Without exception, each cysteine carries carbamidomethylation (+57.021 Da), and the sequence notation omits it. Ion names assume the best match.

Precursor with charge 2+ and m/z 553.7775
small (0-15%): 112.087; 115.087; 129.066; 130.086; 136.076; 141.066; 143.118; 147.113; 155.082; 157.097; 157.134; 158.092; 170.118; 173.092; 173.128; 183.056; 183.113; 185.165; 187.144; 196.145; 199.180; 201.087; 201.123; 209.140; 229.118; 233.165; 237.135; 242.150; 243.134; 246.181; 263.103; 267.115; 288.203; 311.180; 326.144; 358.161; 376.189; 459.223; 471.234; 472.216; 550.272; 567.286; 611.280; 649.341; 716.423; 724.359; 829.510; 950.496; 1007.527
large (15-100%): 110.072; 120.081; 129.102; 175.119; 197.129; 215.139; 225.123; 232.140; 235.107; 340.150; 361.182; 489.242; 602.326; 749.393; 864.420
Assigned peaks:
175.119,y1 +R
232.140,y2 +G
361.182,y3 +E
489.242,y4 +Q
602.326,y5 +L
749.393,y6 +F
864.420,y7 +D
243.134,b2 +EL
358.161,b3 +D
158.092,y1-NH3
471.234,y4-H2O
472.216,y4-NH3
225.123,b2-H2O
340.150,b3-H2O
215.139,a2
201.123,int(LD-CO)
229.118,int(LD)
235.107,int(DF-CO)
242.150,int(LQ)
263.103,int(DF)
376.189,int(LDF)
112.087,imm. R-NH3
120.081,imm. F
Rank 1: ELDFLQEGR (tentative); ELDFIQEGR (tentative)
These differ only by I and L, which have the same mass.

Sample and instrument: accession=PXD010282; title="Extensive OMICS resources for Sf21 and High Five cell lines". The study covers Spodoptera frugiperda and Trichoplusia ni. The sample: strain: Sf21; material: cells; extract: tryptic peptides, high pH reversed-phase prefractionated; method: MaxQuant Andromeda peak list, HCD FTMS. The sample was digested using trypsin. Peaks come from MaxQuant's processed lists, in which most multiply charged fragments are given as 1+.